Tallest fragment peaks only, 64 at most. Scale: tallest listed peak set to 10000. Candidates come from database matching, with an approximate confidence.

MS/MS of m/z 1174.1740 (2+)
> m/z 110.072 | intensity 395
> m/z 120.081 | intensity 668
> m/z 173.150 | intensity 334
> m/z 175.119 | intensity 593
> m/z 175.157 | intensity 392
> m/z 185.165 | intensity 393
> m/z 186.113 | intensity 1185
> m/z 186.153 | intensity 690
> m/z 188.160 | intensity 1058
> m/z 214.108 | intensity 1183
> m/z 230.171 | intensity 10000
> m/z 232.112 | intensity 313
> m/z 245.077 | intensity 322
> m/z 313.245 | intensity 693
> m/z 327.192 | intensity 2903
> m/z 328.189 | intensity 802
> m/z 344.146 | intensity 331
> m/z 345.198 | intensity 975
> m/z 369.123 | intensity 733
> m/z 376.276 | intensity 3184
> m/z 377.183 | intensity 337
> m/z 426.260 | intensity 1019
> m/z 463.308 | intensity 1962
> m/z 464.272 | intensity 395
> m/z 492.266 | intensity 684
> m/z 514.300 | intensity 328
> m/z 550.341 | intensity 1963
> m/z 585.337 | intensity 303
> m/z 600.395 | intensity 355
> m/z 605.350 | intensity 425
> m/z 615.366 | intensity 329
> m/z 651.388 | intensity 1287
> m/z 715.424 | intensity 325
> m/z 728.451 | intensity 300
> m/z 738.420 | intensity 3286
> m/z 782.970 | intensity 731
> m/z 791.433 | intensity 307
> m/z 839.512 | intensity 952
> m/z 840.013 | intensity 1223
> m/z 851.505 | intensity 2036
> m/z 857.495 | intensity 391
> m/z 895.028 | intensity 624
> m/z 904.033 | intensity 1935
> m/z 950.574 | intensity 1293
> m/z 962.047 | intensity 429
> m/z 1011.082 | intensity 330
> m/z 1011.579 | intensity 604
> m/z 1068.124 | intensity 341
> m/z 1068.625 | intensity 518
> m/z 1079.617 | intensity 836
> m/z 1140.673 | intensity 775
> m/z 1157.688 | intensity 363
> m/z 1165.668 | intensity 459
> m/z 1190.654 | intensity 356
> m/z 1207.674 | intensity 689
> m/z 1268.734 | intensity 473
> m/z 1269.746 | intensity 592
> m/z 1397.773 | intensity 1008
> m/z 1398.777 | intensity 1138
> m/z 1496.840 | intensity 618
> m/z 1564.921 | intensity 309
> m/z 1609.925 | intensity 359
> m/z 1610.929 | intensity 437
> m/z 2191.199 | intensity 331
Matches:
#1 [+229.1629]-IIVDELK[+100.0160]QEVISTSSK[+229.1629]: strong
PTMs: a TMT 6/10/11-plex tag on the N-terminus, succinylation on K7 and a TMT 6/10/11-plex tag on K16
Elemental formula: C98[13C]8H181N21[15N]2O35
Theoretical neutral mass: 2346.3300 Da
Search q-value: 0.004
Protein: Small ribosomal subunit protein RACK1 (Rack1, P68040)
Taxon: Mus musculus
Fragment annotation: 230.171 (tag ion) | 328.189 (internal IVD) | 344.146 (internal VDE) | 376.276 (y(1)) | 463.308 (y(2)) | 550.341 (y(3)) | 651.388 (y(4)) | 738.420 (y(5)) | 851.505 (y(6)) | 950.574 (y(7)) | 1079.617 (y(8)) | 1140.673 (b(7)) | 1165.668 (p-NH3++) | 1190.654 (y(9)-NH3) | 1207.674 (y(9)) | 1268.734 (b(8)) | 1269.746 (b(8) 13C) | 1397.773 (b(9)) | 1398.777 (b(9) 13C) | 1496.840 (b(10)) | 1609.925 (b(11)) | 1610.929 (b(11) 13C)

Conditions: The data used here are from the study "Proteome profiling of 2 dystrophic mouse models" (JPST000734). The sample originates from Mus musculus. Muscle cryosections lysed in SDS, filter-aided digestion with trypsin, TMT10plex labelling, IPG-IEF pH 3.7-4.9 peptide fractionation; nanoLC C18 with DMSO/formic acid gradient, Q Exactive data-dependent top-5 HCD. Sample conditions: strain: C57BL/6 background; material: tibialis anterior muscle; health: mixed: healthy and Duchenne muscular dystrophy models; multiplexed genotypes: wild type, mdx, mdx52 (3 mice each); fraction: IEF fraction 18. Digestion enzyme: trypsin. Instrument used: Q Exactive. Fragmentation used: HCD.